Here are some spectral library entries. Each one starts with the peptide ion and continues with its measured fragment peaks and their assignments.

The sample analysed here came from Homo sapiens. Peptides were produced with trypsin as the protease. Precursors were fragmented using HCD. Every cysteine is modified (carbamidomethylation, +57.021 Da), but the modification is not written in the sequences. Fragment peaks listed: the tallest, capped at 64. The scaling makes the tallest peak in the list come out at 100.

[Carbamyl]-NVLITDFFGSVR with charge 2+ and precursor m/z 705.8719
99.045	3	?
101.060	4	?
105.037	3	?
109.065	4	?
109.102	3	?
111.081	4	?
113.060	4	?
115.050	9	?
115.076	5	?
120.081	7	immonium F
123.080	7	?
129.102	6	?
133.086	11	?
137.096	3	?
139.075	3	?
141.091	4	?
153.091	4	?
155.107	5	?
157.097	7	?
158.056	49	b1
169.086	7	?
171.102	4	?
172.133	7	?
175.119	11	y1
177.112	5	?
179.107	3	?
183.101	3	?
186.123	3	?
197.117	4	?
199.181	7	?
213.160	3	internal-VL
214.118	4	?
229.130	12	a2
243.159	4	?
257.124	100	b2
270.180	5	?
273.117	4	?
311.185	3	?
313.201	3	?
323.185	3	?
325.191	5	?
342.212	6	a3
353.186	4	b3-NH3
361.219	5	y3
370.208	63	b3
377.194	4	?
418.241	11	y4
460.220	4	?
483.293	11	b4
565.311	9	y5
599.802	5	?
646.326	6	?
687.398	4	?
712.378	20	y6
747.376	8	?
823.387	3	?
827.404	19	y7
928.451	76	y8
933.450	4	?
1020.482	4	?
1041.536	52	y9
1124.562	6	?
1125.551	3	?
1154.618	21	y10
Estimated confidence: 0.99

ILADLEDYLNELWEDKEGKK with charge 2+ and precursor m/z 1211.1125
110.696	18	?
117.271	11	?
120.081	13	?
128.277	12	?
129.103	86	y1-H2O
136.076	14	immonium Y
139.495	12	?
147.113	13	y1
169.132	11	?
185.769	12	?
194.968	13	?
199.180	75	a2
201.123	17	internal-DL-CO
227.174	73	b2
229.119	17	internal-DL
230.683	15	?
244.620	15	?
295.240	19	?
300.154	84	internal-LAD
320.455	18	?
342.202	17	?
358.159	69	internal-DLE
359.333	20	?
385.242	28	a4
390.600	21	?
413.238	92	b4
439.587	17	?
443.257	33	y4-H2O
461.270	31	y4
498.331	21	?
541.431	18	?
589.364	100	y5
623.504	20	?
705.378	22	?
770.393	29	b7
833.434	36	y7
1019.516	41	y8
1132.588	80	y9
1177.554	26	?
1202.611	37	?
1375.683	39	y11
1652.851	25	?
Estimated confidence: 0.99

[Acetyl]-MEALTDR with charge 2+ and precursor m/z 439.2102
112.088	2	immonium R-NH3
115.087	2	?
116.072	4	?
146.064	53	a1
155.082	9	?
157.109	2	y1-H2O
157.135	3	internal-AL-CO
158.057	2	?
158.093	9	y1-NH3
173.093	5	internal-EA-CO
174.059	68	b1
175.120	91	y1
183.078	8	internal-EA-H2O
183.114	2	?
185.129	3	internal-AL
187.145	3	internal-LT-CO
201.088	6	internal-EA
212.104	2	?
215.140	6	internal-LT
217.084	5	internal-TD
228.136	2	?
243.638	3	y4-H2O^2
252.644	4	y4^2
254.151	2	?
255.107	2	?
268.141	3	?
268.167	4	internal-ALT-H2O
273.120	8	y2-NH3
285.091	2	b2-H2O
286.177	2	internal-ALT
290.147	30	y2
296.162	4	?
303.103	55	b2
313.151	2	?
334.674	5	?
347.169	5	?
351.169	3	?
356.163	3	?
373.186	5	y3-H2O
374.140	11	b3
374.175	5	?
379.201	2	?
383.219	5	?
391.196	100	y3
396.189	2	?
397.211	5	?
401.179	8	?
404.727	2	?
425.217	2	?
460.255	2	?
486.270	11	y4-H2O
487.260	5	?
496.303	5	?
504.281	76	y4
509.276	2	?
531.291	2	?
557.308	5	y5-H2O
558.299	4	?
575.318	75	y5
624.366	3	?
686.350	18	y6-H2O
704.361	45	y6
711.393	7	?
808.450	3	?
Estimated confidence: 0.99

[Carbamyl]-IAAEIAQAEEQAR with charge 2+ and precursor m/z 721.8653
101.072	5	immonium Q
110.072	4	?
120.081	21	?
121.787	4	?
129.102	29	a1
136.075	7	?
143.081	4	internal-AA
143.117	5	?
150.587	4	?
157.097	28	b1
157.134	5	?
159.076	4	?
159.091	19	?
171.149	6	?
172.071	4	?
175.119	17	y1
199.144	7	?
201.087	14	internal-AE
201.124	4	?
223.059	4	?
228.134	58	b2
244.128	4	?
246.157	5	y2
270.182	7	?
272.123	36	internal-AAE
299.171	64	b3
357.213	4	?
374.212	5	y3
385.209	5	internal-AAEI
428.213	97	b4
468.870	5	?
503.257	19	y4
541.299	29	b5
567.015	6	?
612.335	7	b6
632.302	22	y5
650.484	5	?
674.719	5	?
703.336	40	y6
713.962	5	?
751.431	10	?
756.023	8	?
756.151	6	?
802.413	5	?
814.377	7	y7-NH3
831.394	56	y7
864.516	9	?
881.997	8	?
902.428	100	y8
904.417	8	?
938.554	5	?
958.505	5	?
1015.521	51	y9
1050.601	6	?
1144.543	20	y10
1215.599	6	y11
1286.627	16	y12
Estimated confidence: 0.99